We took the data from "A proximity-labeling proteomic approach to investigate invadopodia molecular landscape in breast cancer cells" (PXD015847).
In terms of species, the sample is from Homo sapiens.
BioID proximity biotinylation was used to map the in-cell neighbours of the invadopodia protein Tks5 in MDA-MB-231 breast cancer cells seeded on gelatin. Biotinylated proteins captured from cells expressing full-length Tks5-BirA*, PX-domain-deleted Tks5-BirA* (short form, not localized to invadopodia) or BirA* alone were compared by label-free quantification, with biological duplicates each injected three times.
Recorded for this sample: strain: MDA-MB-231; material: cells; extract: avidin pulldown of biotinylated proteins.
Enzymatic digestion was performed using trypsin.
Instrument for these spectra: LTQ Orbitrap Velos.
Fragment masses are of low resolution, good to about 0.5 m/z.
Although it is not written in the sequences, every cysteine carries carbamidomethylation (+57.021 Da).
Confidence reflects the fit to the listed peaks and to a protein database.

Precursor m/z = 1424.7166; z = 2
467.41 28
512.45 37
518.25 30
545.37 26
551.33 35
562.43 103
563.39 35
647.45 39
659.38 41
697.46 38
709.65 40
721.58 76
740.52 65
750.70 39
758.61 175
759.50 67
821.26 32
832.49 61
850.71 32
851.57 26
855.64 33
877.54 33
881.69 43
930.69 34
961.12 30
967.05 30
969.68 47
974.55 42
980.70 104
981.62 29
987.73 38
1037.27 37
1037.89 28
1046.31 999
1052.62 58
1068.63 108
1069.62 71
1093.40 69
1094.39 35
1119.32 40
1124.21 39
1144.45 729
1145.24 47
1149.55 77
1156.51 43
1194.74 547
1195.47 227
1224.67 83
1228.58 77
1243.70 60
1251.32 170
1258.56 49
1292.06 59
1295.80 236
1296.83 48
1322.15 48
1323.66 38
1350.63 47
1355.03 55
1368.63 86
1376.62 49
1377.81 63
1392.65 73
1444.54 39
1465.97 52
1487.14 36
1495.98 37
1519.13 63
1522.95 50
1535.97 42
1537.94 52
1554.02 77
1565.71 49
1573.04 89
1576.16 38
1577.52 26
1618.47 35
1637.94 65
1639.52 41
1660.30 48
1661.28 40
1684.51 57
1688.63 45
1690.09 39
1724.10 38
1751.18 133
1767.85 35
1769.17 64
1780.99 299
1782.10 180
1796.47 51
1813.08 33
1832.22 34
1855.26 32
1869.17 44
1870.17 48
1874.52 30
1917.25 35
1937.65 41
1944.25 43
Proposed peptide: (ac)-ASFITPVPGGVGPMTVAMLMQSTVESAK (confidence 0.90)
PTMs: acetylation on the N-terminus
Elemental formula: C125H206N30O39S3
Cleavages seen: 14 of 27
Protein match: C-1-tetrahydrofolate synthase, cytoplasmic (MTHFD1, P11586)
Precursor neutral mass: 2847.419 Da
Fragment assignments: 721.58: y(7), 980.70: y(9), 1224.67: y(11), 1295.80: y(12), 1495.98: y(14), 1724.10: y(16), 1780.99: y(17), 1046.31: y(21) 2+, 1144.45: y(23) 2+, 1251.32: y(25) 2+, 1368.63: y(27) 2+, 562.43: b(5), 659.38: b(6), 758.61: b(7), 855.64: b(8), 969.68: b(10), 1068.63: b(11), 1554.02: b(16), 1869.17: b(19), 832.49: y(8)-NH3, 1377.81: y(13)-NH3, 740.52: b(7)-H2O, 1535.97: b(16)-H2O, 1194.74: y(24) 2+ or a(13), 563.39: b(5) iso1, 759.50: b(7) iso1, 981.62: y(9) iso1, 1069.62: b(11) iso1, 1296.83: y(12) iso1, 1782.10: y(17) iso1, 1870.17: b(19) iso1